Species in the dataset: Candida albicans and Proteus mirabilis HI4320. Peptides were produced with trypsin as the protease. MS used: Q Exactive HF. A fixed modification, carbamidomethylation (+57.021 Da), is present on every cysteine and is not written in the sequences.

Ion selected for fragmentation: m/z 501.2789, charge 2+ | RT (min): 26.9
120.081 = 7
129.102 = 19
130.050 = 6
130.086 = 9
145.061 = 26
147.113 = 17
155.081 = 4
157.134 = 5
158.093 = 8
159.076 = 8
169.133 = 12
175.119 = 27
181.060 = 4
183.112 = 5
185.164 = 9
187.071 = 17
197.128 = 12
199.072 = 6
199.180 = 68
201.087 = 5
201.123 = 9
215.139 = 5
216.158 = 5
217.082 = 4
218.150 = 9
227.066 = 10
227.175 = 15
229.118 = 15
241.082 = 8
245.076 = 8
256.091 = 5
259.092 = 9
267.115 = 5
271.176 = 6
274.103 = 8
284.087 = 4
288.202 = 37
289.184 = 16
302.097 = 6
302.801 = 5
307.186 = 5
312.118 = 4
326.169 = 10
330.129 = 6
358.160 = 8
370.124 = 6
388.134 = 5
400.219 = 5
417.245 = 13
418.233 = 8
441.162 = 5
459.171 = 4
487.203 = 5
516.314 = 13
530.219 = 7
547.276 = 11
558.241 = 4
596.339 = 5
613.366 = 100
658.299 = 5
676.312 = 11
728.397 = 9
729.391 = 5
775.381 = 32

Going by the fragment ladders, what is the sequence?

The precursor m/z of 501.2789 at charge 2+ translates to a neutral mass of 1000.543 Da.

y-ion series, C-terminus onward, starting at 19.018 (water plus a proton):
y1 147.113: +128.095 = K
y2 218.150: +71.037 = A
y3 289.184: +71.034 = A
y4 418.233: +129.049 = E
y5 547.276: +129.043 = E
y6 676.312: +129.036 = E
y7 775.381: +99.069 = V
Going from the last y ion to the whole peptide (MH+): 226.17 = a mass that would fit L/I + L/I

What the steps support is {226.17}VEEEAAK; they leave the rest open.

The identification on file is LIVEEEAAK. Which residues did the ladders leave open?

226.17: LI, 226.168 by calculation
Peptide mass: 1000.544 Da (calculated).

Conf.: near certain, 99%
Annotated peaks: a2 199.18, y7 775.38, y1-H2O 129.10, y1 147.11, y3 289.18, b2 227.18, y5 547.28, y6 676.31, y2-NH3 201.12, y1-NH3 130.09, y2 218.15, y4 418.23, internal VEE 358.16, y3-H2O 271.18, internal EEA 330.13, internal EEE-H2O 370.12, y4-H2O 400.22, internal EEE 388.13, internal VEEE 487.20, y6-H2O 658.30, internal EEA-H2O 312.12, internal EEEA 459.17
Further peaks fit a co-eluting peptide: SGEDPVEIR (2+, m/z 501.25): b2 145.06, y1 175.12, b3 274.10, y2 288.20, y3 417.25, y4 516.31, y5 613.37, y6 728.40